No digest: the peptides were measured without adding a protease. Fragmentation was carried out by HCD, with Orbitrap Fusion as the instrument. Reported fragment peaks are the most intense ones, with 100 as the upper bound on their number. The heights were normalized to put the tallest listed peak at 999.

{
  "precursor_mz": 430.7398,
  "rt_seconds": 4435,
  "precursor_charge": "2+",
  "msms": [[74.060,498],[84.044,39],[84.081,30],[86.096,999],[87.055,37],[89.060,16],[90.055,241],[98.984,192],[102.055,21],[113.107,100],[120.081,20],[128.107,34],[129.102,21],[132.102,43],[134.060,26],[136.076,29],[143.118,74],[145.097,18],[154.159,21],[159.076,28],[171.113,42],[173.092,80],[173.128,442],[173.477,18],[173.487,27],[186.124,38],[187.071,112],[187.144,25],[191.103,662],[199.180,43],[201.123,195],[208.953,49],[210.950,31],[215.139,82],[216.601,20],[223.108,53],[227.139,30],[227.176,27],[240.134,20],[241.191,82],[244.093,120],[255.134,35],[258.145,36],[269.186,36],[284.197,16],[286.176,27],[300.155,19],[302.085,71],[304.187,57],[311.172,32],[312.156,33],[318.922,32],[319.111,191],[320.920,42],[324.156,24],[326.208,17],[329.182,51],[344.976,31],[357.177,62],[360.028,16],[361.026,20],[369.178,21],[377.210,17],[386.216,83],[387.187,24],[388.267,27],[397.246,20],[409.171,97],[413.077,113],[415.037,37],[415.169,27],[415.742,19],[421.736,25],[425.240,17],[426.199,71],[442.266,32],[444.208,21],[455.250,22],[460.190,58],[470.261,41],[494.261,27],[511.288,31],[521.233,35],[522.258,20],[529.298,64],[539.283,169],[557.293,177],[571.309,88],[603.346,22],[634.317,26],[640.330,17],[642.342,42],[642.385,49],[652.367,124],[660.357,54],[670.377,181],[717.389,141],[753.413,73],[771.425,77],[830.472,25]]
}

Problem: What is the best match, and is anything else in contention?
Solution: SLGEGLITA 99%

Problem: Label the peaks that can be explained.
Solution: imm T (74.060), imm E-H2O (84.044), imm L/I (86.096), y1+ (90.055), imm E (102.055), int. LG-CO (143.118), int. GE-CO (159.076), int. LG (171.113), y2-H2O+ (173.092), a2+ (173.128), int. GE (187.071), int. IT-CO (187.144), y2+ (191.103), int. LI-CO (199.180), b2+ (201.123), int. IT (215.139), int. LI (227.176), b3-H2O+ (240.134), int. GEG (244.093), b3+ (258.145), int. GLI (284.197), y3-H2O+ (286.176), int. LGE (300.155), y3+ (304.187), int. LGEG (357.177), b4-H2O+ (369.178), b4+ (387.187), precursor-H2O++ (421.736), b5-H2O+ (426.199), b5+ (444.208), a6+ (529.298), b6-H2O+ (539.283), b6+ (557.293), y7-H2O+ (642.342), a7+ (642.385), b7-H2O+ (652.367), y7+ (660.357), b7+ (670.377), b8-H2O+ (753.413), b8+ (771.425)